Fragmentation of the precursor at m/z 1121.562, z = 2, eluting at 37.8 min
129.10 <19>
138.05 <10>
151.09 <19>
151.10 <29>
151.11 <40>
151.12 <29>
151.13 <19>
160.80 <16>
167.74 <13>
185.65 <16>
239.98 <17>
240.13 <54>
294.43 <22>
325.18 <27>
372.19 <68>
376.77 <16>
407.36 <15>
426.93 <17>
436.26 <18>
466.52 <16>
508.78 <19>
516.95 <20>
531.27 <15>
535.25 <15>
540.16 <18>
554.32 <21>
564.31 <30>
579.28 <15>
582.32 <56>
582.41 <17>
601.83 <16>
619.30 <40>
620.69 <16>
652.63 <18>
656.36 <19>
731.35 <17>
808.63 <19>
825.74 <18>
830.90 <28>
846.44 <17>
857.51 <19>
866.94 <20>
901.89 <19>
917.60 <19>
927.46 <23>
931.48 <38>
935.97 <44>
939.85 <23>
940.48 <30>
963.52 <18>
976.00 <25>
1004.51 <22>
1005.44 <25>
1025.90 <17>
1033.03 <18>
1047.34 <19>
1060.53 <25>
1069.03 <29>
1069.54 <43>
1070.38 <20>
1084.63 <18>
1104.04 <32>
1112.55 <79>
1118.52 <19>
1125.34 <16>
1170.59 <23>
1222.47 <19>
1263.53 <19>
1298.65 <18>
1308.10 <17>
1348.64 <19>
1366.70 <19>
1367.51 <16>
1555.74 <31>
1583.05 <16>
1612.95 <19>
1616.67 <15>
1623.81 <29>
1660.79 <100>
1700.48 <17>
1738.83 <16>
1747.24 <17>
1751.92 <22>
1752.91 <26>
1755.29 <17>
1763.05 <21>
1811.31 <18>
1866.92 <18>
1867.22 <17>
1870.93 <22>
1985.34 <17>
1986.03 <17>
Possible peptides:
- EKNPLPSKETIEQEKQAGES (confident)
PTMs: none
Elemental formula: C94H156N26O37
Monoisotopic mass: 2241.1125 Da
From protein: Thymosin beta-4 (TMSB4X, P62328)
Marked peaks:
- 240.13: b2-H2O
- 325.18: int NPL
- 372.19: b3
- 554.32: a5
- 564.31: b5-H2O
- 582.32: b5
- 619.30: y6
- 656.36: int PSKETI
- 830.90: y15++
- 927.46: y17-NH3++
- 931.48: b16-H2O++
- 935.97: y17++
- 940.48: b16++
- 976.00: b17++
- 1004.51: b18++
- 1005.44: y9
- 1060.53: b19-NH3++
- 1069.03: b19++
- 1069.54: b19++ 13C
- 1112.55: precursor-H2O++
- 1118.52: y10
- 1366.70: b12
- 1623.81: b14
- 1660.79: y15
- 1751.92: b15
- 1752.91: b15 13C
- 1870.93: y17

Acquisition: The sample under study is from Homo sapiens. Measurement was carried out with no protease digestion. The instrument was LTQ Orbitrap, and the fragmentation method was HCD.